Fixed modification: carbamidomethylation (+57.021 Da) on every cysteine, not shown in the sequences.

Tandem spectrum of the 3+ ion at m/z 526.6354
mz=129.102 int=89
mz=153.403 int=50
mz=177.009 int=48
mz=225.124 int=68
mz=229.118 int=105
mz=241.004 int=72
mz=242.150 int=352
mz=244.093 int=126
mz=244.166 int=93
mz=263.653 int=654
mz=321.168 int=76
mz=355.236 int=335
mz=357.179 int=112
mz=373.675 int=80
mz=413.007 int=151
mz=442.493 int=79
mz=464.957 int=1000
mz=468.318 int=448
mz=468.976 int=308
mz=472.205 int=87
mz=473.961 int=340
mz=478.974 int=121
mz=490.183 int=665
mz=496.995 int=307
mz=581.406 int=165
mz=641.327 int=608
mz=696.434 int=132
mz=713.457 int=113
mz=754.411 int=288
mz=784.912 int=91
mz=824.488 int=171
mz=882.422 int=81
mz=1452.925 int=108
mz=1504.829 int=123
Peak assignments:
mz,ion
244.166,y2 +PK
263.653,y5^2 +PGQ
641.327,y6 +D
321.168,y6^2
754.411,y7 +L
242.150,b2 +LQ
355.236,b3 +L
468.318,b4 +I
581.406,b5 +L
696.434,b6 +D
824.488,b7 +Q
129.102,y1-H2O
225.124,b2-NH3
229.118,int(LD)
244.093,int(DQ)
357.179,int(LDQ)
472.205,int(DQLD)
Call: LQLILDQLDPGQPK (99%)
Calculated mass: 1576.8825 Da
Share of listed intensity explained: 51%
Backbone bonds with an ion: 9 of 13
From protein: Protein broad-minded (TBC1D32, Q96NH3)
Species: Homo sapiens
Observed mass: 1576.884 Da
Residues whose order the peaks leave open: L1-Q2, P10-Q12, P13-K14

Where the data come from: Species: Homo sapiens. Protease for the digest: trypsin. Method used for fragmentation: HCD.